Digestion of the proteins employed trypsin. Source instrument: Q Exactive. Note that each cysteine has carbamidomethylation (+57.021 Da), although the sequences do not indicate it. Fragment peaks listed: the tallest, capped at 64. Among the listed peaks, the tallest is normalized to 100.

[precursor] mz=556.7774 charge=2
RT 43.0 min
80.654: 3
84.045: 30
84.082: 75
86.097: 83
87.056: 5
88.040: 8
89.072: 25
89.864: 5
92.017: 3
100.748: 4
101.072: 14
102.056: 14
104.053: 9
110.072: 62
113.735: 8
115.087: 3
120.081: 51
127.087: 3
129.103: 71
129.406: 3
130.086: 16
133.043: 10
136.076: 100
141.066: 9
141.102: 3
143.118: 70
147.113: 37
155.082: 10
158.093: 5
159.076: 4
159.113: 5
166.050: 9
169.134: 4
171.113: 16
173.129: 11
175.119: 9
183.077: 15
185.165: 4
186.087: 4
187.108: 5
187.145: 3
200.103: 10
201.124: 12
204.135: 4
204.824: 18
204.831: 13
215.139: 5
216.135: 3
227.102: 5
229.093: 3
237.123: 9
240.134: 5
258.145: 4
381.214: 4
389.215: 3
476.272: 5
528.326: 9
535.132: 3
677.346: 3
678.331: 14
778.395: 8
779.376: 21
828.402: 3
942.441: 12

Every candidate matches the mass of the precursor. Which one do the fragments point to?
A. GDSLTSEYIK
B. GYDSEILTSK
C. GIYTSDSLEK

Choice C, GIYTSDSLEK.

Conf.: firm
Peak labels:
mz,ion
147.113,y1
476.272,y4
678.331,y6
779.376,y7
942.441,y8
171.113,b2
129.103,y1-H2O
130.086,y1-NH3
258.145,y2-H2O
143.118,a2
84.045,E-H2O immonium
84.082,K-NH3 immonium
86.097,L/I immonium
88.040,D immonium
102.056,E immonium
136.076,Y immonium